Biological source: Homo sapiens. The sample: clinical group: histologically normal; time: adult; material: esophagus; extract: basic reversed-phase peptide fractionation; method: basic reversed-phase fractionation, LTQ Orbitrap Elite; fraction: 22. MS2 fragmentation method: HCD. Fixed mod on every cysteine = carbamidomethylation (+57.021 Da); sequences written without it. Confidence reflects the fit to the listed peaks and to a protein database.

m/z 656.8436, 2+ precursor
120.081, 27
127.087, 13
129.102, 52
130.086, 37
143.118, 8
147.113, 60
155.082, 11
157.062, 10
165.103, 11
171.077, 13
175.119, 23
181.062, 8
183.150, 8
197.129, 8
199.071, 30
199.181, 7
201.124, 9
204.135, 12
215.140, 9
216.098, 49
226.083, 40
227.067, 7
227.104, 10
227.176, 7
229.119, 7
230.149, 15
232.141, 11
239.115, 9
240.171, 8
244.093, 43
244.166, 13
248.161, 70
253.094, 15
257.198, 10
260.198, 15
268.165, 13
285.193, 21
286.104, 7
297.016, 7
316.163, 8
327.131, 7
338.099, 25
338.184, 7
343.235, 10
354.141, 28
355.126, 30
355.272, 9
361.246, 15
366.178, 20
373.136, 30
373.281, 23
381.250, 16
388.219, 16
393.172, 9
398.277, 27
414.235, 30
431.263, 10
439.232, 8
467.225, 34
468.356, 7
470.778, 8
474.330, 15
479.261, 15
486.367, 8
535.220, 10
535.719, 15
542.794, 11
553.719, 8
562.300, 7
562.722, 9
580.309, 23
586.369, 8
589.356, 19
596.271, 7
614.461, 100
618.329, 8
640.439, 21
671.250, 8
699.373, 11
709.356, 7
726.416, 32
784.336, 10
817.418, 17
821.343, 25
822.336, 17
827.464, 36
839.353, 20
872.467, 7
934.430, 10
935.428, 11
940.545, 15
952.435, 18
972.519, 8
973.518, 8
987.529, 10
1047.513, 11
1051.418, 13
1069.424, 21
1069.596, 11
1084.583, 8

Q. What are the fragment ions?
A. 147.11 -> y1+, 248.16 -> y2+, 361.25 -> y3+, 474.33 -> y4+, 589.36 -> y5+, 726.42 -> y6+, 827.46 -> y7+, 414.24 -> y7++, 940.55 -> y8+, 470.78 -> y8++, 1069.60 -> y9+, 244.09 -> b2+, 373.14 -> b3+, 839.35 -> b7+, 952.44 -> b8+, 129.10 -> y1-H2O+, 130.09 -> y1-NH3+, 230.15 -> y2-H2O+, 343.24 -> y3-H2O+, 226.08 -> b2-H2O+, 227.07 -> b2-NH3+, 355.13 -> b3-H2O+, 821.34 -> b7-H2O+, 822.34 -> b7-NH3+, 934.43 -> b8-H2O+, 1047.51 -> b9-H2O+, 216.10 -> a2+, 354.14 -> internal THD, 366.18 -> internal HDI, 467.23 -> internal LTHD, 479.26 -> internal HDII, 935.43 -> b8-H2O+ M+1

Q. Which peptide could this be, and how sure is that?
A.
  ENELTHDIITK (0.99)